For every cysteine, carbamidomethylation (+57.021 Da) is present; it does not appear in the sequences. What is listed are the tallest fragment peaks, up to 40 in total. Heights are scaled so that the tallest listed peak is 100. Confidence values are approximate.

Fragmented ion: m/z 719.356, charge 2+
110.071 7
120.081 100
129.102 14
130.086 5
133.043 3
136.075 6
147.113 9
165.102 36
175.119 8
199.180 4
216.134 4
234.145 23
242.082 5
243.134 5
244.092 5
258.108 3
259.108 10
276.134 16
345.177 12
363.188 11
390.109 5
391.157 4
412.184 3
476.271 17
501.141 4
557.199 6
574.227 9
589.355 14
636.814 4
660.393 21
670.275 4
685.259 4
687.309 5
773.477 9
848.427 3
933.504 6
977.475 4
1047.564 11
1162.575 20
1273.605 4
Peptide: FQDNCLALLESK
Confidence: secure
Mods: only the fixed ones | Calculated monoisotopic mass: 1436.6970 Da | Matched intensity: 72% | Bond coverage: 10 of 11 | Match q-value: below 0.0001 | Source protein: Small kinetochore-associated protein (Knstrn, Q9D9Z1) | Location: 210-221 | Neutral mass: 1436.697 Da | Residues whose order the peaks leave open: F1-Q2
Annotated peaks: 120.081 (immonium F), 129.102 (y1-H2O), 130.086 (y1-NH3), 133.043 (immonium C(cam)), 147.113 (y1), 216.134 (y2-H2O), 234.145 (y2), 243.134 (LE internal), 244.092 (QD internal), 259.108 (b2-NH3), 276.134 (b2), 345.177 (y3-H2O), 363.188 (y3), 390.109 (DNC internal), 391.157 (b3), 476.271 (y4), 589.355 (y5), 636.814 (y11-H2O 2+), 660.393 (y6), 773.477 (y7), 933.504 (y8), 1162.575 (y10)

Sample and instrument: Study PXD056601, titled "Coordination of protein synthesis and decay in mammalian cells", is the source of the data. The sample was prepared from Mus musculus. Proteolysis was carried out with trypsin. Instrument and fragmentation method: Orbitrap Exploris 480, HCD.